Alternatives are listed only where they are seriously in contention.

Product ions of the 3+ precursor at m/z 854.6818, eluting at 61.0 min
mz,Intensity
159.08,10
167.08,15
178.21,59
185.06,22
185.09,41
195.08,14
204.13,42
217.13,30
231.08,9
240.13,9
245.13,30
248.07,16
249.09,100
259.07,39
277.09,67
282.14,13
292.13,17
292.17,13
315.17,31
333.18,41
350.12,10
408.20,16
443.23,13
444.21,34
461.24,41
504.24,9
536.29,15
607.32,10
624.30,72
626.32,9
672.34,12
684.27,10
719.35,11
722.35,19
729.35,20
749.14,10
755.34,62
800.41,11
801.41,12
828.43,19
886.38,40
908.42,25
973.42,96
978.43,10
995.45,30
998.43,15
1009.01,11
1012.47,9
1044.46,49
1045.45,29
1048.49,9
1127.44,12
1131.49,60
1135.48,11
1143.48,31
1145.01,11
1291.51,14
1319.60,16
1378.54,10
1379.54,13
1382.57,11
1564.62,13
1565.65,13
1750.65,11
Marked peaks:
* 204.13 = y2
* 333.18 = y3
* 461.24 = y4
* 624.30 = y5
* 755.34 = y6
* 886.38 = y7
* 973.42 = y8
* 1044.46 = y9
* 1131.49 = y10
* 1291.51 = y11
* 1378.54 = y12
* 1564.62 = y14
* 1143.48 = y20^2
* 277.09 = b2
* 684.27 = b5
* 998.43 = b8
* 315.17 = y3-H2O
* 443.23 = y4-H2O
* 444.21 = y4-NH3
* 259.07 = b2-H2O
* 249.09 = a2
* 159.08 = int SA
* 217.13 = int PF-CO
* 245.13 = int PF
* 248.07 = int SC(cam)
* 292.13 = int YQ
* 292.17 = int YK
* 350.12 = int SMM
* 607.32 = int PFYKA
* 722.35 = int PFYKAD
* 1379.54 = y12 M+1
ID: M(ox)EPFYKADGESC(cam)SASMMYQEGK
How sure: 0.99
Lower-ranked matches: nothing close
Modified residues: oxidation on M1 and carbamidomethylation on C12 | Elemental formula: C107H160N26O39S4 | Calculated mass: 2561.0219 Da | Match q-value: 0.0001 | Neutral mass: 2561.024 Da | Order taken from the database: M1-E2, P3-Y5, K6-D8, G9-E10, G21-K22

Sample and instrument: Species of origin: Macaca mulatta. Recorded for this sample: material: depleted plasma; health: cortical injury of primary motor cortex; time: 14 days after injury (before second infusion). Enzymatic digestion was performed using trypsin. The peptide ions were fragmented by HCD; the mass spectrometer was Orbitrap Fusion Lumos.